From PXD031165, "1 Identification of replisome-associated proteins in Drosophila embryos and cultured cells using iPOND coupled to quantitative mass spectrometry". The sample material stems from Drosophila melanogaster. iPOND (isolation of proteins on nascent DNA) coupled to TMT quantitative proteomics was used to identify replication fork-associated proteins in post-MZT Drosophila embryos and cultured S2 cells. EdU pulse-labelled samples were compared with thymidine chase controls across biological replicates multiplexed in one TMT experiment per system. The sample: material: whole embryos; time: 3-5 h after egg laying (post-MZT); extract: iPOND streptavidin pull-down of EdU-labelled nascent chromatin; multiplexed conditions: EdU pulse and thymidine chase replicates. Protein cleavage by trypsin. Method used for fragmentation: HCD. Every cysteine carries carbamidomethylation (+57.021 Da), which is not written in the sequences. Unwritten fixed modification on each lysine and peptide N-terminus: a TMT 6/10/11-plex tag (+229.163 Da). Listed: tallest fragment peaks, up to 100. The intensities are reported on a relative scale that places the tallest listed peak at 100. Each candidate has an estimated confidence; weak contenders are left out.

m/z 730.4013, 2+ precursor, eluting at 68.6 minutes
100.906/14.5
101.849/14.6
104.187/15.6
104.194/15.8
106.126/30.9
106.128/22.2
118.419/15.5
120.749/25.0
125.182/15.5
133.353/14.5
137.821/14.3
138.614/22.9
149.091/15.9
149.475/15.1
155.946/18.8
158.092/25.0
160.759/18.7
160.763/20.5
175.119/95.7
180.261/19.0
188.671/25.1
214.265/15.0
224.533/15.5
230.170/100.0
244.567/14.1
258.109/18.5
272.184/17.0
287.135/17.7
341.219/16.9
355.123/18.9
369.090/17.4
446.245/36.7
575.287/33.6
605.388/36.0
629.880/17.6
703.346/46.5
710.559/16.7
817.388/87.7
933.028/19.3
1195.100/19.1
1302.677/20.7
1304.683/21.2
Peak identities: 175.12: y1, 446.25: b2, 575.29: b3, 703.35: b4, 817.39: b5, 158.09: y1-NH3, 287.14: y2-NH3, 341.22: NLL internal, 230.17: whole tag
Putative peptide: SEEQNLLIER (98%)
Chemical formula: C59[13C]4H107N16[15N]O22; Mass error: -0.0 ppm; Bond coverage: 5 of 9; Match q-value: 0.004; Protein match: TIM2 protein (timeout, Q9NAX2); Protein positions: 148-157; Protein's organism: Drosophila melanogaster; Measured neutral mass: 1458.788 Da; Order taken from the database: S1-E2, L6-E9